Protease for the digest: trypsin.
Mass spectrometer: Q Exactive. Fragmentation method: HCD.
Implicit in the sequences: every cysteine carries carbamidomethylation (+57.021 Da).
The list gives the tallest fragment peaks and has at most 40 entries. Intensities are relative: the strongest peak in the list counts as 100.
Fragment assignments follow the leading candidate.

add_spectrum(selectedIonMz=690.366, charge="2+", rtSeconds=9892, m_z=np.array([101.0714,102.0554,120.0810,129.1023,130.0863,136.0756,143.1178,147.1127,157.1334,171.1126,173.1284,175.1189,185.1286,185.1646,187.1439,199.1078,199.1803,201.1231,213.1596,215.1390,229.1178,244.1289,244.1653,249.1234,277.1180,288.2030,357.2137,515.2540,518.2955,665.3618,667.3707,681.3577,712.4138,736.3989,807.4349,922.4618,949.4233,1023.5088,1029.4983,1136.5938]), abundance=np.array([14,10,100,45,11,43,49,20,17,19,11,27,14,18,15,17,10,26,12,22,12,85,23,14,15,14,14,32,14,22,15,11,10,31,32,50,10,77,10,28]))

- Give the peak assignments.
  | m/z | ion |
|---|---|
| 102.0554 | imm(E) |
| 120.0810 | imm(F) |
| 175.1189 | y1 |
| 185.1646 | internal VL-CO |
| 187.1439 | internal LT-CO |
| 213.1596 | internal VL |
| 215.1390 | internal LT |
| 244.1289 | b3 |
| 249.1234 | internal FT |
| 288.2030 | y2 |
| 357.2137 | b4 |
| 518.2955 | y4 |
| 665.3618 | y5 |
| 681.3577 | precursor-H2O(2+) |
| 736.3989 | y6 |
| 807.4349 | y7 |
| 922.4618 | y8 |
| 1023.5088 | y9 |
| 1136.5938 | y10 |

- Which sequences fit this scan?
  SGVLTDAAFTELR (confidence 90%)

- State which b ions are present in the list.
  b3 and b4.

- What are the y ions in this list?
  y1, y2, y4, y5, y6, y7, y8, y9 and y10.